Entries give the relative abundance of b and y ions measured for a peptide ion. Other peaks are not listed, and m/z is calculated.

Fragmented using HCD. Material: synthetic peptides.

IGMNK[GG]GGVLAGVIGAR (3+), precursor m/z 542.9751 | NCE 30
171.113 500 b2+
175.119 700 y1+
208.634 200 y4++
246.156 200 y2+
303.178 2500 y3+
378.740 200 y8++
416.196 200 b4+
416.262 4399 y4+
436.226 300 b8++
515.330 1300 y5+
556.798 200 b11++
572.352 10000 y6+
606.365 100 y12++
643.389 8101 y7+
658.334 500 b5+
663.386 200 y13++
715.356 300 b6+
728.906 100 y14++
756.473 2200 y8+
772.377 800 b7+
871.445 3000 b8+
912.562 200 y10+
969.584 400 y11+
984.530 500 b9+
1055.567 100 b10+

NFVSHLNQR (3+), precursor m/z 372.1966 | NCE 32
175.119 1899 y1+
262.119 1000 b2+
303.178 1100 y2+
334.185 7100 y5++
361.187 300 b3+
377.701 7900 y6++
417.220 5498 y3+
427.236 1300 y7++
530.305 10000 y4+
667.363 1400 y5+
754.395 1500 y6+

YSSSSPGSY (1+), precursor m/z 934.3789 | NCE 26
251.103 200 b2+
269.113 300 y2+
326.135 200 y3+
423.187 10000 y4+
510.219 1300 y5+
512.199 300 b5+
597.251 100 y6+
666.273 200 b7+
684.284 300 y7+
753.305 500 b8+
771.316 200 y8+